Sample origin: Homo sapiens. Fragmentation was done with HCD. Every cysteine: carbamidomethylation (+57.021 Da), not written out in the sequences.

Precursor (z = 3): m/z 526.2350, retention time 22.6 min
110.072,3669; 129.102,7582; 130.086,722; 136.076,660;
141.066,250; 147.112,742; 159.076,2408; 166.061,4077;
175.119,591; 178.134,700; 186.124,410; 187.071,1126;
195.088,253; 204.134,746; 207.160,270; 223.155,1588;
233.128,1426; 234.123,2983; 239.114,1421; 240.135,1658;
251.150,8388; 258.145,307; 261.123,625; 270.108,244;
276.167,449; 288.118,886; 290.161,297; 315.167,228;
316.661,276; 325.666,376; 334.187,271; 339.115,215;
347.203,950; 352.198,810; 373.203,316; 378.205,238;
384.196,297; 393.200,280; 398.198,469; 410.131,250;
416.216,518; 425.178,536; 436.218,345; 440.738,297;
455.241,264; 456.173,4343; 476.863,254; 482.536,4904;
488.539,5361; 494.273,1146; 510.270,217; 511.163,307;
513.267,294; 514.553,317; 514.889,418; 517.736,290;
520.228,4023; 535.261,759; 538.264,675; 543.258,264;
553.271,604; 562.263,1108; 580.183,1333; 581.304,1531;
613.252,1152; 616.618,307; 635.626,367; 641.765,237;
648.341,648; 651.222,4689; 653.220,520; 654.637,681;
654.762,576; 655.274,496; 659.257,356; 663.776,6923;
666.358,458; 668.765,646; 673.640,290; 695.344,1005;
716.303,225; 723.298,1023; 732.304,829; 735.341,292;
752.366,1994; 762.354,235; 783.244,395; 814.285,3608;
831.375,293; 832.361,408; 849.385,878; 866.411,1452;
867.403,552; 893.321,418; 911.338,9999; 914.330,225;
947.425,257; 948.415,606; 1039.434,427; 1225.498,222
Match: IHTGEKPFQCAEC
Posterior probability: 0.98
Alternative assignments: none in contention
Mods: only the fixed ones; Monoisotopic mass: 1575.6810 Da; Precursor mass error: +1.4 ppm; Intensity explained: 40%; Species: Homo sapiens; Order not shown by the fragments: G4-E5, F8-C13
Annotated peaks: 110.072: imm. H, 223.155: a2, 251.150: b2, 270.108: internal TGE-H2O, 288.118: internal TGE, 315.167: internal GEK, 334.187: b3-H2O, 352.198: b3, 373.203: b7-H2O^2, 416.216: internal TGEK, 425.178: internal HTGE, 488.539: y12^3, 510.270: a5, 538.264: b5, 613.252: y10^2, 648.341: b6-H2O, 663.776: y11^2, 666.358: b6, 723.298: y12-H2O^2, 732.304: y12^2, 814.285: y6, 893.321: y7-H2O, 911.338: y7, 1039.434: y8, 1225.498: y10